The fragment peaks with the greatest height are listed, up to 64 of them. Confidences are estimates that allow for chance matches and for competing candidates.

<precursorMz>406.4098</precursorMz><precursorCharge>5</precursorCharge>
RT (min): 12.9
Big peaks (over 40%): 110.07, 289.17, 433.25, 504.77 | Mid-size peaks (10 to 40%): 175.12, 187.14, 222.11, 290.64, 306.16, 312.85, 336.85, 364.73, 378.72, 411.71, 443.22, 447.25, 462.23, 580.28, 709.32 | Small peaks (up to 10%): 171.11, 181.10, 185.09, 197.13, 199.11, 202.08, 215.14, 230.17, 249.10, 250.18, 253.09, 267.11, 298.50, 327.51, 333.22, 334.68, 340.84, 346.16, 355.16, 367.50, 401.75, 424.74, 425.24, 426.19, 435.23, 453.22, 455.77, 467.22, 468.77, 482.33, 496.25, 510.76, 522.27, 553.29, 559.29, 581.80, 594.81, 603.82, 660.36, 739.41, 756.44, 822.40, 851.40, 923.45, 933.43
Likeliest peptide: [+229.1629]-LRPC[+57.0215]HDPTLEHHMR [very high, 99%]
Formula: C83[13C]4H139N28[15N]O23S2 | Theoretical neutral mass: 2027.0145 Da | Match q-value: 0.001
Fragment matches:
110.07	Imm-H
504.77	b6++
443.22	y3
447.25	b5++
222.11	y3++
306.16	y2
580.28	y4
290.64	y4++
336.85	b6+++
709.32	y5
175.12	y1
462.23	y7++
187.14	internal TL-CO
411.71	y6++
378.72	b4++
822.40	y6
298.50	b5+++
923.45	y7
171.11	internal PT-CO
510.76	y8++
603.82	b8++
215.14	internal TL
340.84	y8+++
346.16	y5-H2O++
594.81	b8-H2O++
181.10	internal PT-H2O
496.25	b6-NH3++
355.16	y5++
199.11	internal PT
230.17	intact tag
426.19	y3-NH3
482.33	b2-NH3
739.41	b4-NH3
250.18	b2++
756.44	b4
267.11	internal EH
553.29	b7++
453.22	y7-H2O++
249.10	internal EH-H2O
197.13	internal TL-H2O
253.09	internal HD
660.36	b9++

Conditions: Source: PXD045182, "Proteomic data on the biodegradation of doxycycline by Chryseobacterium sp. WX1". The origin of the sample is Chryseobacterium sp. P567. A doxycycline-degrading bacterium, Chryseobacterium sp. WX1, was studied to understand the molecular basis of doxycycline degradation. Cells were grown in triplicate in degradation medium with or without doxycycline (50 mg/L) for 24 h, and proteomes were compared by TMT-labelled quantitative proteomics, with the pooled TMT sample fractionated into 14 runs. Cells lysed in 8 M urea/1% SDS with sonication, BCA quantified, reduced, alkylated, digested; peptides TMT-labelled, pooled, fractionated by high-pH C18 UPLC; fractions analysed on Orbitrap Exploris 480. Experimental condition: strain: WX1; material: cells; time: 24 h; medium: doxycycline degradation medium. Enzyme used for proteolysis: trypsin. MS instrument: Orbitrap Exploris 480 | fragmentation: HCD.